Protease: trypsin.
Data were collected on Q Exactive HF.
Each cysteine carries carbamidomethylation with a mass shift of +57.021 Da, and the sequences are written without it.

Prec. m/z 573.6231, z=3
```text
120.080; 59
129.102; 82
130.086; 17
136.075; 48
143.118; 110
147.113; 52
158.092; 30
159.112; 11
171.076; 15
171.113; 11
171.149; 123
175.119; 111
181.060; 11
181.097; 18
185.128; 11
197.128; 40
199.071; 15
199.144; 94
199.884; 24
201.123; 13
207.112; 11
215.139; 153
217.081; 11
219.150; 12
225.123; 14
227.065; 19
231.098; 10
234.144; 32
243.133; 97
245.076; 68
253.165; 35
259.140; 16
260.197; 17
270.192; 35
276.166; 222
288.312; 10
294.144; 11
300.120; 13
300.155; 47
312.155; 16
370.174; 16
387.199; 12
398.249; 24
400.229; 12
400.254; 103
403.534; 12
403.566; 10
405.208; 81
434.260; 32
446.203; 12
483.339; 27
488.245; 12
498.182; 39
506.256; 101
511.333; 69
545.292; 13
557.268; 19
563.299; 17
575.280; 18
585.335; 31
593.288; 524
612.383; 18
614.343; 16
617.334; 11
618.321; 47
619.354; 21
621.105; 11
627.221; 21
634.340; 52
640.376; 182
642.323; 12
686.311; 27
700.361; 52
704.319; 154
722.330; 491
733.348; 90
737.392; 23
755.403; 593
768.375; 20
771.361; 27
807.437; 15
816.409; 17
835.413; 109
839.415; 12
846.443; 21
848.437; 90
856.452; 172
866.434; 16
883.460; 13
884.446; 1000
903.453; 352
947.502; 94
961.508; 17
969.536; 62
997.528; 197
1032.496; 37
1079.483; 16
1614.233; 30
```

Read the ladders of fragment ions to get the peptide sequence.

At charge 3+, a precursor m/z of 573.6231 gives a neutral mass of 1717.847 Da.

Start at 19.018 (water plus a proton) and follow the y series from the C-terminus:
y1 175.119: +156.101 = R
y2 276.166: +101.047 = T
y3 405.208: +129.042 = E
y4 506.256: +101.048 = T
y5 593.288: +87.032 = S
y6 722.330: +129.042 = E
y7 835.413: +113.083 = L/I
y9 1079.483: +244.070 = possibly D + E, or M(+15.99) + P
From the end of the y ladder to the whole peptide (MH+): 639.37 = an unread stretch

The b series is read from the N-terminus and starts from a proton (1.007):
b2 270.192: +269.185 = possibly L/I + R
b3 398.249: +128.057 = Q
b4 511.333: +113.084 = L/I
b5 640.376: +129.043 = E
b6 755.403: +115.027 = D
b7 884.446: +129.043 = E
b8 997.528: +113.082 = L/I

Reading, N- to C-terminus: (269.185 Da)QLEDELESTETR (unresolved stretches are given as masses). L = Leu or Ile.

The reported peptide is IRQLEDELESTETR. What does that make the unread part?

269.185: IR, 269.185 by calculation
Calculated mass 1717.848 Da; observed 1717.847 Da.

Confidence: 0.99
Peak identities:
y1-NH3: 158.092
y1: 175.119
internal-ES-H2O: 199.071
internal-LE-CO: 215.139
internal-ES: 217.081
internal-LE-H2O: 225.123
internal-ED-H2O: 227.065
internal-TE: 231.098
internal-LE: 243.133
internal-ED: 245.076
b2-NH3: 253.165
y2-NH3: 259.140
b2: 270.192
y2: 276.166
y3-H2O: 387.199
b3: 398.249
y3: 405.208
a4: 483.339
y4-H2O: 488.245
y4: 506.256
b4: 511.333
y5-H2O: 575.280
y5: 593.288
a5: 612.383
b5: 640.376
y6-H2O: 704.319
y6: 722.330
b6-H2O: 737.392
b6: 755.403
y7: 835.413
a7: 856.452
b7-H2O: 866.434
b7: 884.446
a8: 969.536
b8: 997.528
y9: 1079.483